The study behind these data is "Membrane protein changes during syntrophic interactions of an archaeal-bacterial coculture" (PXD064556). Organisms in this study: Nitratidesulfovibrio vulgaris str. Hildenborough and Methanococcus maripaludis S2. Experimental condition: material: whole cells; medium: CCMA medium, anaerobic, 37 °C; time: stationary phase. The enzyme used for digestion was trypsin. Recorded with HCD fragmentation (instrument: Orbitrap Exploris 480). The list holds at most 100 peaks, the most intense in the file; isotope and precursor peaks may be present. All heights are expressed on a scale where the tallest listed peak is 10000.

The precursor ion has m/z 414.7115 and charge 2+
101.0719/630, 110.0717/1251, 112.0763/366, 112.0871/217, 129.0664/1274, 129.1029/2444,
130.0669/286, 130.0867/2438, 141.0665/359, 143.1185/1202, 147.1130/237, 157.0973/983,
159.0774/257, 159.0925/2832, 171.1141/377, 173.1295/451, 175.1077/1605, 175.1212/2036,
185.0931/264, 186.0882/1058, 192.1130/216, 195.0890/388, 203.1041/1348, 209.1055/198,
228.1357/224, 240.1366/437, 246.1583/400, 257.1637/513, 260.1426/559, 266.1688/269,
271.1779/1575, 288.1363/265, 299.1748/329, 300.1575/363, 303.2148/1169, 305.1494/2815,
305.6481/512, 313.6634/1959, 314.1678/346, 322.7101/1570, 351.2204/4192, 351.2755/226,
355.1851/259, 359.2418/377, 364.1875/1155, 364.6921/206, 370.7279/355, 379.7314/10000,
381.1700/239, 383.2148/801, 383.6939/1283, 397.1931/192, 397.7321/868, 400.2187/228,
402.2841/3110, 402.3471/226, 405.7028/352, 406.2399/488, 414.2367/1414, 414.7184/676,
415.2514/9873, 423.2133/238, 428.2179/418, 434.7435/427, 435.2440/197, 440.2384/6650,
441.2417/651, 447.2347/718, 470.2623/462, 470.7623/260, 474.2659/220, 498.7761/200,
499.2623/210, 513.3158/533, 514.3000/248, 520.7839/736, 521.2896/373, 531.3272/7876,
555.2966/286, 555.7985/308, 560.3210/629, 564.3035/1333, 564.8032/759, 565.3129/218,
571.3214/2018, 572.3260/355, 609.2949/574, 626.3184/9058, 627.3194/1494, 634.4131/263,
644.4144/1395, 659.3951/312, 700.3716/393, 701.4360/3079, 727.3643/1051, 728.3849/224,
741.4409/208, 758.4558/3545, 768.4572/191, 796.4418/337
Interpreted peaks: y1 +R at 175.1212; y2 +A at 246.1583; y3 +H at 383.2148; y4 +G at 440.2384; y5 +W at 626.3184; y5^2 at 313.6634; y6 +T at 727.3643; y6^2 at 364.1875; b2 +TT at 203.1041; y4-17 at 423.2133; y5-17 at 609.2949; y5-17^2 at 305.1494; y6-18^2 at 355.1851; b2-18 at 185.0931; a2 at 175.1077; p-18^2 at 405.7028; int WGH at 381.1700; Imm-H at 110.0717; Imm-R-17 at 112.0871; Imm-W at 159.0925; y5-17^2+i at 305.6481; y5^2+i at 314.1678; y6^2+i at 364.6921; y4+i at 441.2417; y5+i at 627.3194
Putative IDs:
  TTWGHAR [99%]
Mods: none
Formula: C36H53N13O10
Matched intensity: 32%
Backbone bonds with an ion: 6 of 6
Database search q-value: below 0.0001
Protein: DUF3179 domain-containing protein (DVU_1359, Q72CC4)
Protein positions: 239-245
Organism: Nitratidesulfovibrio vulgaris
Precursor neutral mass: 827.408 Da
Order not shown by the fragments: none